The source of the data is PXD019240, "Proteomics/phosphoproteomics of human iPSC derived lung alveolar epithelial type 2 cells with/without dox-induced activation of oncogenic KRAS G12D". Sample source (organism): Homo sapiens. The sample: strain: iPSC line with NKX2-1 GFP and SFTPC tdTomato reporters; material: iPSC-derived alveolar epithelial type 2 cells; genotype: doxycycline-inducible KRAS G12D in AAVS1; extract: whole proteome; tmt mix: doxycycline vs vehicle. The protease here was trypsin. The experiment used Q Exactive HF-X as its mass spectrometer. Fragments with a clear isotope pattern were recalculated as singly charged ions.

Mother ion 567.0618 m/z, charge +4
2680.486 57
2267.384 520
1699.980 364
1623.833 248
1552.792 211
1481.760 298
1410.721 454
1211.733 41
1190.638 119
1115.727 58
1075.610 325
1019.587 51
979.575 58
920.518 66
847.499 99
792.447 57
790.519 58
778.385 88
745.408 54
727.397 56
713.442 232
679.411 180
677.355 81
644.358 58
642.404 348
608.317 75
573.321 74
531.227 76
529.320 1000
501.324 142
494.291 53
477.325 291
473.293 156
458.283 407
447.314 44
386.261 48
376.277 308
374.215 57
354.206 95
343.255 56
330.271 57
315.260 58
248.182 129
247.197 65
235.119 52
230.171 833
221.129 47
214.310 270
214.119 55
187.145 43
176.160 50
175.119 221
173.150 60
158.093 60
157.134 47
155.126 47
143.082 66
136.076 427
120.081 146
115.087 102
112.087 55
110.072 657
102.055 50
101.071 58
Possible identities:
  (tmt)-K(succ)ALAAAGYDVEK(tmt)NNSR (probable, 90%)
Modifications: a TMT 6/10/11-plex tag on the N-terminus, succinylation on K1 and a TMT 6/10/11-plex tag on K12
Chemical formula: C92[13C]8H163N25[15N]2O32
Matched intensity: 54%
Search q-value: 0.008
Observed mass: 2264.218 Da
Order not shown by the fragments: V10-E11, K12-S15
Fragment annotation: 102.055 -> E immonium | 112.087 -> R-NH3 immonium | 115.087 -> internal AA-CO | 136.076 -> Y immonium | 143.082 -> internal AA | 158.093 -> y1-NH3 | 175.119 -> y1 | 214.119 -> internal AAA | 230.171 -> intact tag | 458.283 -> b1 | 501.324 -> a2 | 529.320 -> b2 | 642.404 -> b3 | 677.355 -> y9^2+ | 713.442 -> b4 | 847.499 -> y5 | 1075.610 -> b8 | 1190.638 -> b9 | 1410.721 -> y10 | 1481.760 -> y11 | 1552.792 -> y12 | 1623.833 -> y13